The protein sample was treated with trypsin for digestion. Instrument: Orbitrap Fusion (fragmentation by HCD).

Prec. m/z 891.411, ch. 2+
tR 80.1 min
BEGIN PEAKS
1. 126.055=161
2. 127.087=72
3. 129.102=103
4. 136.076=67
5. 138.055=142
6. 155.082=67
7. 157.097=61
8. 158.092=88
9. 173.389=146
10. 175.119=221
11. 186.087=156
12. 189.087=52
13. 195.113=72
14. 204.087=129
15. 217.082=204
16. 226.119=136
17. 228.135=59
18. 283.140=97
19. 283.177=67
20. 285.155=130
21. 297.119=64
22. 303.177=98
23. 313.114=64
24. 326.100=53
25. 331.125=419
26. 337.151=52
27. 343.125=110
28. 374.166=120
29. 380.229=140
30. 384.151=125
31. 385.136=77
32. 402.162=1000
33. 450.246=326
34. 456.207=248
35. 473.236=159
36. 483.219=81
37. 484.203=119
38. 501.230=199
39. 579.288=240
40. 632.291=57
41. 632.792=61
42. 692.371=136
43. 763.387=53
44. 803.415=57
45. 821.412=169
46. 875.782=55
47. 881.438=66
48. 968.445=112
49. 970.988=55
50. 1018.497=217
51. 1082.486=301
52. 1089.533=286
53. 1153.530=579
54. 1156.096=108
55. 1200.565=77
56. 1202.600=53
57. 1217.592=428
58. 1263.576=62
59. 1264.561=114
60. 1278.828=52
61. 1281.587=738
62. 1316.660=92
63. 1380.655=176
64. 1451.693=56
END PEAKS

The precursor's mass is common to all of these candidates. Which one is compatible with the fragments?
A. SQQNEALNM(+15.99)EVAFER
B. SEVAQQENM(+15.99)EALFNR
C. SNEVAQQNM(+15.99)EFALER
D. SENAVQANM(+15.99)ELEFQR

D. Matched b and y ions per candidate: 1 for A, 2 for B, 6 for C and 16 for D.

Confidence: 99%
Peak labels:
158.092 → y1-NH3
175.119 → y1
186.087 → int(NA)
189.087 → a2
217.082 → b2
228.135 → int(VQ)
285.155 → int(NAV)
303.177 → y2
313.114 → b3-H2O
331.125 → b3
374.166 → a4
384.151 → b4-H2O
385.136 → b4-NH3
402.162 → b4
450.246 → y3
473.236 → a5
483.219 → b5-H2O
484.203 → b5-NH3
501.230 → b5
579.288 → y4
632.291 → y10-H2O²⁺
632.792 → y10-H2O²⁺ iso1
692.371 → y5
821.412 → y6
968.445 → y7
1018.497 → y8-CH4SO
1082.486 → y8
1089.533 → y9-CH4SO
1153.530 → y9
1217.592 → y10-CH4SO
1263.576 → y10-H2O
1264.561 → y10-NH3
1281.587 → y10
1316.660 → y11-CH4SO
1380.655 → y11
1451.693 → y12